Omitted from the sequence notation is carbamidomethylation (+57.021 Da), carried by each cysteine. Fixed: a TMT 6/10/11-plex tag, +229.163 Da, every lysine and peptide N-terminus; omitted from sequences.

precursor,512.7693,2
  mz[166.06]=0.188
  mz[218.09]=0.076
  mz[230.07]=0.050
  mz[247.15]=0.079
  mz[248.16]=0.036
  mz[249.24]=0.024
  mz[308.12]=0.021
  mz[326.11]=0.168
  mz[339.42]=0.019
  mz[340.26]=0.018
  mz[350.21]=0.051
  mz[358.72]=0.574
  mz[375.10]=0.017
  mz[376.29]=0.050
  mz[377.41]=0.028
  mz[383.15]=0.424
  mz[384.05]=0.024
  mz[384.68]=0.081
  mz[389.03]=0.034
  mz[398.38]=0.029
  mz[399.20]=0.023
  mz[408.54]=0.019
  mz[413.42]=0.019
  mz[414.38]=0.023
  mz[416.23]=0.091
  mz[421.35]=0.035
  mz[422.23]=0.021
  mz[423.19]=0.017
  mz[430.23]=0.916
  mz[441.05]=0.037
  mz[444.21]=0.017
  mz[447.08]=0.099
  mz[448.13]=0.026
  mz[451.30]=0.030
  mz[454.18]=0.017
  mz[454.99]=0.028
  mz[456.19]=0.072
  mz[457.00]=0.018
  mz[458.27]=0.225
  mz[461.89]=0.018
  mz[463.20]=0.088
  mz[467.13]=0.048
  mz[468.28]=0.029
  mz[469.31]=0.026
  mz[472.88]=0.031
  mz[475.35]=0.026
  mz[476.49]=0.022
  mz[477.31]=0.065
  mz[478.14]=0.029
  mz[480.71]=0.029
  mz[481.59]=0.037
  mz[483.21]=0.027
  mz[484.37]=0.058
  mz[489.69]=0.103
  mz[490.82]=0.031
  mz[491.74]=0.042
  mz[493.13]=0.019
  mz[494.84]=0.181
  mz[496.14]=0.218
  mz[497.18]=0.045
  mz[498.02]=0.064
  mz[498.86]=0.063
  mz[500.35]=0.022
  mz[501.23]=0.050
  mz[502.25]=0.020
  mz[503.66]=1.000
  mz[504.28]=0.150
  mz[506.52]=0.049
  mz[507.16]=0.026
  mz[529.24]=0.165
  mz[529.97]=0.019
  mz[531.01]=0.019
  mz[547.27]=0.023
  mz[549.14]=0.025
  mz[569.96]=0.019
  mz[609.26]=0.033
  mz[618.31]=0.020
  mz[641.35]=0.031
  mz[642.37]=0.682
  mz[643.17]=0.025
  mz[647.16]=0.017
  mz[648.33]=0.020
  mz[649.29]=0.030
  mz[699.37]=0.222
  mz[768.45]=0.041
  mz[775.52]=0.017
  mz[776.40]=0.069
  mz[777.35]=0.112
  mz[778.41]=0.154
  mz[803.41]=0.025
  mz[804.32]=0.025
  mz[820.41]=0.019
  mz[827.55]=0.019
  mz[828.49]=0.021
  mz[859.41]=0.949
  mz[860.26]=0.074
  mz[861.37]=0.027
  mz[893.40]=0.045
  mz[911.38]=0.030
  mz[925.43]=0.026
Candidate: GELLGCF [98%]
Modified residues: only the fixed ones
Elemental formula: C43[13C]4H74N9[15N]O13S
Cleavages seen: 5 of 6
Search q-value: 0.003
From protein: Glutaryl-CoA dehydrogenase, mitochondrial (Gcdh, A6IY64)
Position in protein: 180-186
Species: Rattus norvegicus
Annotation:
y1 166.06
y2-H2O 308.12
y2 326.11
y3 383.15
y3+i 384.05
b2 416.23
y4 496.14
y4+i 497.18
a3 501.23
prec-H2O^2 503.66
b3 529.24
y5 609.26
b4 642.37
b4+i 643.17
b5 699.37
b6 859.41
b6+i 860.26

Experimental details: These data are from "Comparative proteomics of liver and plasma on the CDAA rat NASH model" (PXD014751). The sample was taken from Rattus norvegicus. Sample details: strain: Han Wistar (RjHan:WI); time: 12 weeks on diet; diet: CDAA and CSAA animals mixed in one TMT plex. The protease used was trypsin. Acquired on Orbitrap Fusion Lumos with CID. MS2 resolution: low (0.5 m/z tolerance).